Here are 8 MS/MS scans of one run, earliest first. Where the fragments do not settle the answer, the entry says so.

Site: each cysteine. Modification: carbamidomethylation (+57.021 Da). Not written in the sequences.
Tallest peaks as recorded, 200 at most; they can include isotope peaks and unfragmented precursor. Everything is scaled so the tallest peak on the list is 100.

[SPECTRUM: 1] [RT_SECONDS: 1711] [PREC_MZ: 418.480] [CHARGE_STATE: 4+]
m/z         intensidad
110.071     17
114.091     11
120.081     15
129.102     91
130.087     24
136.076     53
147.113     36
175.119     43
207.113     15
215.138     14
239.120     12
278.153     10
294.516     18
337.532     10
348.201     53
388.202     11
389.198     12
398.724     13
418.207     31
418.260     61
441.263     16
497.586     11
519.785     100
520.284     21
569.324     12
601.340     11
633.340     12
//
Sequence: [Acetyl]-RRKPDTIEVQQMK
Chance of being right: 70%
Runners-up: RRK[Acetyl]PDTIEVQQMK - 5%; none of these - 25%
The doubt is over which residue is modified.
Precursor neutral mass: 1669.891 Da
Fragment annotation (first sequence):
129.102	y(1)-H2O
130.087	y(1)-NH3
147.113	y(1)
215.138	internal-TI
278.153	y(2)
348.201	b(5)++
388.202	y(3)-H2O
398.724	b(6)++
519.785	b(8)++
520.284	b(8)++ 13C
569.324	b(9)++
633.340	y(5)

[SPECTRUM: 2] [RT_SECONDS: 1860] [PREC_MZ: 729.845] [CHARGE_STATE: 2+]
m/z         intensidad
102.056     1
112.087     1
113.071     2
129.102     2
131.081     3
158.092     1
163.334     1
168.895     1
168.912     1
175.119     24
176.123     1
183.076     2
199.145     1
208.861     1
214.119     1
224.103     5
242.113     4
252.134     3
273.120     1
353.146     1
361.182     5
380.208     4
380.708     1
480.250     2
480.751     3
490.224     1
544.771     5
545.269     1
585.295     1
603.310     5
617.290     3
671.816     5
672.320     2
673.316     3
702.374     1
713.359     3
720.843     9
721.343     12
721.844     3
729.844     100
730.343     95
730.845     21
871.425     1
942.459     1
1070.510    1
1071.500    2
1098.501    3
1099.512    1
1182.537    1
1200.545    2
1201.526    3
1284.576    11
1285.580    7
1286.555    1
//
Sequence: [Acetyl]-AQEEAERLEADR
Chance of being right: 90%
Precursor neutral mass: 1457.675 Da
Fragment annotation:
102.056	Imm-E
112.087	Imm-R-NH3
158.092	y(1)-NH3
175.119	y(1)
176.123	y(1) 13C
214.119	a(2)
224.103	b(2)-H2O
242.113	b(2)
273.120	y(2)-NH3
353.146	b(3)-H2O
361.182	y(3)
380.208	y(6)++
380.708	y(6)++ 13C
480.250	y(8)++
490.224	y(4)
544.771	y(9)++
545.269	y(9)++ 13C
585.295	y(5)-H2O
603.310	y(5)
673.316	y(11)++
720.843	p-H2O++
721.343	p-NH3++
721.844	p-NH3++ 13C
729.844	p++
730.343	p++ 13C
730.845	p++ 13C2
871.425	y(7)-NH3
942.459	y(8)-NH3
1070.510	y(9)-H2O
1071.500	y(9)-NH3
1098.501	b(9)
1099.512	b(9) 13C
1200.545	y(10)-NH3
1284.576	b(11)
1285.580	b(11) 13C

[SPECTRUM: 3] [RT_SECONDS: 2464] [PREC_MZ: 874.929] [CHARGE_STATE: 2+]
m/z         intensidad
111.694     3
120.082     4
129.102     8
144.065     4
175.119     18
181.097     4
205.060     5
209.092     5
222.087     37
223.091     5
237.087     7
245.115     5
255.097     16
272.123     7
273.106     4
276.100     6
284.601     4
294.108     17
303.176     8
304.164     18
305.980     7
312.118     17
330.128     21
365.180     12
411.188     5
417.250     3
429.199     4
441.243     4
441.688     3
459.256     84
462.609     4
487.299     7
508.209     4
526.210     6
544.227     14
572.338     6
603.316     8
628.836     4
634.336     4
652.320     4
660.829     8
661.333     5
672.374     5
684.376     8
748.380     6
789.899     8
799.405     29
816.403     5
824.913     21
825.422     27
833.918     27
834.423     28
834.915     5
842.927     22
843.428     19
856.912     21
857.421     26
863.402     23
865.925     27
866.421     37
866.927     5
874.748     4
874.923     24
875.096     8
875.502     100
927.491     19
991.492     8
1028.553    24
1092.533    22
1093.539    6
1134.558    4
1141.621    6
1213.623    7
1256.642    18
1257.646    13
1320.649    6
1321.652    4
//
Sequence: [Acetyl]-ETGVDLTKDNM[Oxidation]ALQR
Chance of being right: 85%
Runners-up: none of these - 15%
Precursor neutral mass: 1747.843 Da
Fragment annotation:
144.065	a(1)
175.119	y(1)
245.115	a(2)
255.097	b(2)-H2O
272.123	internal-GVD
273.106	b(2)
303.176	y(2)
312.118	b(3)-H2O
330.128	b(3)
411.188	b(4)-H2O
429.199	b(4)
487.299	y(4)
526.210	b(5)-H2O
544.227	b(5)
603.316	y(10)++
634.336	y(5)
652.320	y(11)-NH3++
660.829	y(11)++
661.333	y(11)++ 13C
684.376	y(6)-CH4SO
748.380	y(6)
799.405	y(7)-CH4SO
842.927	p-CH4SO++
843.428	p-CH4SO++ 13C
863.402	y(7)
865.925	p-H2O++
866.421	p-NH3++
866.927	p-NH3++ 13C
874.923	p++
927.491	y(8)-CH4SO
991.492	y(8)
1092.533	y(9)
1093.539	y(9) 13C
1141.621	y(10)-CH4SO
1320.649	y(11)
1321.652	y(11) 13C

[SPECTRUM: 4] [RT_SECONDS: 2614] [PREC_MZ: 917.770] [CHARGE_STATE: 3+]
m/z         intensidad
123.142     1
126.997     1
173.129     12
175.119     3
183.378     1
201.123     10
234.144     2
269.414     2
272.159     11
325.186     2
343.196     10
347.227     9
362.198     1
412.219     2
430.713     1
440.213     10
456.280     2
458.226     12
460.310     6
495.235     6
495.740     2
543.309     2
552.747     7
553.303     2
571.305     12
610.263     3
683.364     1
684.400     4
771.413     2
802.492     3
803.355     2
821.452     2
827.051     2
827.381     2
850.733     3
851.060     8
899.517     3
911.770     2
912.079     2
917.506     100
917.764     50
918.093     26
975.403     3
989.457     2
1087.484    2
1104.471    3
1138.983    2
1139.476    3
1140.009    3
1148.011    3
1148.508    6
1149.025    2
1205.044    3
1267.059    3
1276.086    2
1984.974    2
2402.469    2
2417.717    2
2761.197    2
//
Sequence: SLAALSQIAYQRN[Deamidated]DDDEEEAARER
Chance of being right: 55%
Runners-up: SLAALSQIAYQ[Deamidated]RNDDDEEEAARER - 15%; SLAALSQ[Deamidated]IAYQRNDDDEEEAARER - 10%; none of these - 20%
The doubt is over which residue is modified.
Precursor neutral mass: 2750.288 Da
Fragment annotation (first sequence):
173.129	a(2)
175.119	y(1)
201.123	b(2)
272.159	b(3)
325.186	b(4)-H2O
343.196	b(4)
430.713	y(7)++
456.280	b(5)
495.235	y(8)++
495.740	y(8)++ 13C
543.309	b(6)
552.747	y(9)++
610.263	y(10)++
827.381	y(21)+++
851.060	y(22)+++
911.770	p-H2O+++
912.079	p-NH3+++
917.764	p+++
918.093	p+++ 13C
975.403	y(16)-H2O++
989.457	y(8)
1148.508	y(19)++
1205.044	y(20)++
1276.086	y(22)++

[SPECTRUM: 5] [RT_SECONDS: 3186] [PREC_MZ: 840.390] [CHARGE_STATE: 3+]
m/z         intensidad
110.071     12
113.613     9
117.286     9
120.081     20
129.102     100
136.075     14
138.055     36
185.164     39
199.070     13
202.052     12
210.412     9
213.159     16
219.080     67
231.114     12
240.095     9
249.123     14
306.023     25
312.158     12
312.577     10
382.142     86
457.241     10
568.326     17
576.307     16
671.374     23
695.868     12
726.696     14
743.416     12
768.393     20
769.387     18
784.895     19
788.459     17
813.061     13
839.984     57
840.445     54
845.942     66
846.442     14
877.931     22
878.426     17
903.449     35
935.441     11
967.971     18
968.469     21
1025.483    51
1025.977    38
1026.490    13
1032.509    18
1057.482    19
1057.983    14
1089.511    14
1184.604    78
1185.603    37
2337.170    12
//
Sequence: EFKDEDWNM[Oxidation]GDIVYTLTNRR with an M+1 precursor
Chance of being right: 90%
Precursor neutral mass: 2518.148 Da (M+1 peak)
Fragment annotation:
120.081	Imm-F
136.075	Imm-Y
249.123	a(2)
568.326	y(9)++
743.416	y(6)-NH3
784.895	y(13)++
877.931	y(14)++
878.426	y(14)++ 13C
903.449	y(15)-CH4SO++
935.441	y(15)++
1025.483	y(17)-CH4SO++
1025.977	y(17)-CH4SO++ 13C
1057.482	y(17)++
1057.983	y(17)++ 13C

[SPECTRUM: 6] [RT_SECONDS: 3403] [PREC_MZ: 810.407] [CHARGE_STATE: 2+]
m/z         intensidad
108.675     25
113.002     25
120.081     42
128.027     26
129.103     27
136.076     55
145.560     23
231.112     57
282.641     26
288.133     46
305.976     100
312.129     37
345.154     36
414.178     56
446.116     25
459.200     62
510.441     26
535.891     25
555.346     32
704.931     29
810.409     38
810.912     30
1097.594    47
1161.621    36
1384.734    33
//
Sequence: [Delta:H(2)C(2)]-FGGGNPELLTQM[Oxidation]VSK
Chance of being right: 40%
Runners-up: none of these - 60%
Precursor neutral mass: 1618.799 Da
Fragment annotation:
120.081	Imm-F
129.103	y(1)-H2O
231.112	b(2)
288.133	b(3)
345.154	b(4)
459.200	b(5)
810.409	p++
810.912	p++ 13C
1161.621	y(10)

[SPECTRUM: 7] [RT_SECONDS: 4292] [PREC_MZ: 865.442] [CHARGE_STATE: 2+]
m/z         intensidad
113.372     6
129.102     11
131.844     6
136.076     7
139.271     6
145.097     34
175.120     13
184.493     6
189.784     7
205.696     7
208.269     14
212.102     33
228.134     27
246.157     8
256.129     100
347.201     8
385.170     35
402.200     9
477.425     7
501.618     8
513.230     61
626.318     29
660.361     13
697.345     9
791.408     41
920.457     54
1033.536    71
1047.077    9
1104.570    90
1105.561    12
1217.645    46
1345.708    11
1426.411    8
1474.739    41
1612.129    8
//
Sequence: [Delta:H(2)C(2)]-TQEQLALEMAELTAR
Chance of being right: 75%
Runners-up: none of these - 25%
Precursor neutral mass: 1728.869 Da
Fragment annotation:
175.120	y(1)
228.134	a(2)
246.157	y(2)
256.129	b(2)
347.201	y(3)
385.170	b(3)
513.230	b(4)
626.318	b(5)
660.361	y(6)
697.345	b(6)
791.408	y(7)
920.457	y(8)
1033.536	y(9)
1104.570	y(10)
1217.645	y(11)
1345.708	y(12)
1474.739	y(13)

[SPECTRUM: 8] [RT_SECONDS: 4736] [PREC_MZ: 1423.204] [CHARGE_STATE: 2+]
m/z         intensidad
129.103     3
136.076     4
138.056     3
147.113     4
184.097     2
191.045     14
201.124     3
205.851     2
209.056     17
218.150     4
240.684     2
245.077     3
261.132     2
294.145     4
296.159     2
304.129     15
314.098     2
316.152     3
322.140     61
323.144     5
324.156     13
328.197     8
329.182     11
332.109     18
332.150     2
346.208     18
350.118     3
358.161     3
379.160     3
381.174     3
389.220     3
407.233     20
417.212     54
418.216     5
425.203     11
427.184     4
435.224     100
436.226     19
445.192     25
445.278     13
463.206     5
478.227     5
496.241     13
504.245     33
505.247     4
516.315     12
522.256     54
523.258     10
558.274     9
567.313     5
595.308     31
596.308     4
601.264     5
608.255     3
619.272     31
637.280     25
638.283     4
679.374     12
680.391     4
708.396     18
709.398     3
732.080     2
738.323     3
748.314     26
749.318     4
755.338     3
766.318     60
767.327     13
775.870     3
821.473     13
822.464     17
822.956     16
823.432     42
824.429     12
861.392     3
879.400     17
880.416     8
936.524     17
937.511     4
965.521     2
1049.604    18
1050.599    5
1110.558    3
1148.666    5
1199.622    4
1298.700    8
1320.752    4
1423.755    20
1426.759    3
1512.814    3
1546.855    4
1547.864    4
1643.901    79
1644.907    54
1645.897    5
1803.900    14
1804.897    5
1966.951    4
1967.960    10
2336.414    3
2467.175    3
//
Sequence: EGILSDEIYCPPETAVLLGSYAVQAK + a sodium ion in place of a proton (+21.982 Da) (site open)
Chance of being right: 90%
Precursor neutral mass: 2844.393 Da
Fragment annotation:
129.103	y(1)-H2O
136.076	Imm-Y
147.113	y(1)
191.045	b(2)-H2O
201.124	y(2)-NH3
209.056	b(2)
218.150	y(2)
245.077	internal-DE
294.145	a(3)
304.129	b(3)-H2O
314.098	internal-SDE-H2O
316.152	internal-LSD
322.140	b(3)
323.144	b(3) 13C
324.156	internal-PPE
328.197	y(3)-H2O
329.182	y(3)-NH3
332.109	internal-SDE
346.208	y(3)
358.161	internal-DEI
379.160	internal-GSYA
417.212	b(4)-H2O
418.216	b(4)-H2O 13C
425.203	internal-PPET
435.224	b(4)
436.226	b(4) 13C
445.192	internal-LSDE
445.278	y(4)
496.241	internal-PPETA
504.245	b(5)-H2O
505.247	b(5)-H2O 13C
516.315	y(5)
522.256	b(5)
523.258	b(5) 13C
595.308	internal-PPETAV
596.308	internal-PPETAV 13C
619.272	b(6)-H2O
637.280	b(6)
638.283	b(6) 13C
679.374	y(6)
748.314	b(7)-H2O
749.318	b(7)-H2O 13C
766.318	b(7)
767.327	b(7) 13C
822.464	y(16)++
823.432	y(8)
824.429	y(8) 13C
861.392	b(8)-H2O
879.400	b(8)
936.524	y(9)
1049.604	y(10)
1050.599	y(10) 13C
1148.666	y(11)
1320.752	y(13)
1546.855	y(15)
1547.864	y(15) 13C
1643.901	y(16)
1644.907	y(16) 13C
1645.897	y(16) 13C2
1803.900	y(17)
1804.897	y(17) 13C

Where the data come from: Organism: Homo sapiens. Sample conditions: run type: fraction series; material: kidney cortex biopsy, pooled; fraction: gel slice 10. Proteolysis was carried out with trypsin. The instrument used was Q Exactive HF.